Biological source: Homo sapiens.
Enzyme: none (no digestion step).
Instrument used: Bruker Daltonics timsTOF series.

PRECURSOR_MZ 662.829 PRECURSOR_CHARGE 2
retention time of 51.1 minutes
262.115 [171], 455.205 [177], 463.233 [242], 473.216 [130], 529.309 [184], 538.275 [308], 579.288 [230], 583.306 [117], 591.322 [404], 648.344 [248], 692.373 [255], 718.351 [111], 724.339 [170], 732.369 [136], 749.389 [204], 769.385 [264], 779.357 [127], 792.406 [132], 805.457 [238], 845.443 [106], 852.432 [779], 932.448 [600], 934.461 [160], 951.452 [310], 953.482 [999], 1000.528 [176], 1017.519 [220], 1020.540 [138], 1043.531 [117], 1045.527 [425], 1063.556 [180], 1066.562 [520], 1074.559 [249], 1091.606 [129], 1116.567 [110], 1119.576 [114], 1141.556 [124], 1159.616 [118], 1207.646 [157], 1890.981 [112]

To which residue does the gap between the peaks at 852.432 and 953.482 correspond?
Taking the difference yields 101.050, in agreement with threonine (T), residue mass 101.048.

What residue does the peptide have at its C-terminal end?
Tryptophan, written W.

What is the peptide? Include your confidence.
EEITKWYLGW
How sure: 0.99

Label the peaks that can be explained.
ion	m/z
y2	262.115
b4-18	455.205
internal-WYL	463.233
b4	473.216
internal-ITKW	529.309
internal-TKWY	579.288
b5-18	583.306
internal-KWYL	591.322
y5	724.339
b6-18	769.385
y6	852.432
b7-18	932.448
y7	953.482
b8-18	1045.527
b8	1063.556
y8	1066.562

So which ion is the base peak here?
The annotation at m/z 953.482 is y7, which stands for the last 7 residues (TKWYLGW), charge 1+.

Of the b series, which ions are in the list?
b4 and b8.